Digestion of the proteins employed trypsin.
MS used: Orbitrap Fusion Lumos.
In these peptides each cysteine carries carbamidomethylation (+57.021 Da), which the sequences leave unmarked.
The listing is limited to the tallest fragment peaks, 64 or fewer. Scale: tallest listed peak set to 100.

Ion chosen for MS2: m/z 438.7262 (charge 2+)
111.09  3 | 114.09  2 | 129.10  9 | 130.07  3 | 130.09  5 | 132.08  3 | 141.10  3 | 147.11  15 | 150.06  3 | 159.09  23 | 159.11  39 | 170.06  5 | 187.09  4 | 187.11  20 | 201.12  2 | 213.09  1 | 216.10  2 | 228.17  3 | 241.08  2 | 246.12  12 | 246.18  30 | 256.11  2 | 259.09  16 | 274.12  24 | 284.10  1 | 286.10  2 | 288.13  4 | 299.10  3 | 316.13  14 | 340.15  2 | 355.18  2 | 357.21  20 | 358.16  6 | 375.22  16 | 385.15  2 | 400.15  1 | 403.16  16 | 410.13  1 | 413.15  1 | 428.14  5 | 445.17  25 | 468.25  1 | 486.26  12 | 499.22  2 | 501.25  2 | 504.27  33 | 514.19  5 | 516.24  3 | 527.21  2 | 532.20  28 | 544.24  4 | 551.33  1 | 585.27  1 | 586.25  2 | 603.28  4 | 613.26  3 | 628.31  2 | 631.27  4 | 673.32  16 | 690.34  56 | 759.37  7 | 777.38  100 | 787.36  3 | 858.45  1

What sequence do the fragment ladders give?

Precursor record: m/z 438.7262 | charge 2+ | neutral mass 875.438 Da.

y series read C-terminus first; origin at water plus a proton (19.018):
y1 147.11: +128.09 = K
y2 246.18: +99.07 = V
y3 375.22: +129.04 = E
y4 504.27: +129.05 = E
y5 690.34: +186.07 = W
y6 777.38: +87.04 = S
Delta mass, final y ion to intact peptide (MH+): 99.07 = V

b ions read from the N-terminal end; the starting point is a proton (1.007):
b2 187.11: +186.10 = perhaps S + V (order unknown)
b 631.27: +444.16 = a gap, not read here
MH+ minus water minus the last b ion: 227.16 = perhaps K + V (order unknown)

Peptide matched to the spectrum: VSWEEVK, computed mass 875.439 Da.

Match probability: 99%
Fragment assignments:
  129.10 y1-H2O
  130.09 y1-NH3
  147.11 y1
  159.09 imm W
  159.11 a2
  187.11 b2
  228.17 y2-H2O
  241.08 internal EE-H2O
  246.12 internal SW-CO
  246.18 y2
  256.11 internal SW-H2O
  259.09 internal EE
  274.12 internal SW
  288.13 internal WE-CO
  316.13 internal WE
  340.15 internal EEV-H2O
  355.18 b3-H2O
  357.21 y3-H2O
  358.16 internal EEV
  375.22 y3
  385.15 internal SWE-H2O
  403.16 internal SWE
  445.17 internal WEE
  486.26 y4-H2O
  504.27 y4
  532.20 internal SWEE
  544.24 internal WEEV
  603.28 a5
  613.26 b5-H2O
  631.27 b5
  673.32 y5-NH3
  690.34 y5
  759.37 y6-H2O
  777.38 y6